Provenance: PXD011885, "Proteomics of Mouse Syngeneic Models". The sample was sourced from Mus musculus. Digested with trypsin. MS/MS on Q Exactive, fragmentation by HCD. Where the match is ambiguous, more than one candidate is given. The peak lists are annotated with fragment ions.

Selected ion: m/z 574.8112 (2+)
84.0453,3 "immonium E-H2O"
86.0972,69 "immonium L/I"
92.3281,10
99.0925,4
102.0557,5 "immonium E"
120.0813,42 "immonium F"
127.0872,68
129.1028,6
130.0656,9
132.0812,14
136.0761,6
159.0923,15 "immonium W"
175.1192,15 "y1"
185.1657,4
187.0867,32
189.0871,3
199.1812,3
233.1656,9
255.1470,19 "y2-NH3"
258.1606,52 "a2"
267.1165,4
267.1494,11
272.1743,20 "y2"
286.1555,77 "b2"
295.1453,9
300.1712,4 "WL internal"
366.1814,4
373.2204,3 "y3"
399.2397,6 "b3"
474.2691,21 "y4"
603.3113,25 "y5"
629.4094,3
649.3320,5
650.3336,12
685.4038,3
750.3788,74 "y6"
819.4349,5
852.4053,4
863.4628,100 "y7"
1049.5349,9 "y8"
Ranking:
1. VWLFETTPR, 0.99
Modified residues: none | Chemical formula: C55H81N13O14 | Theoretical neutral mass: 1147.6026 Da | Explained intensity: 71% | Cleavages seen: 8 of 8 | Protein match: Lysophospholipid acyltransferase 5 (Lpcat3, Q91V01) | Position in protein: 321-329 | Organism: Mus musculus | Observed mass: 1147.608 Da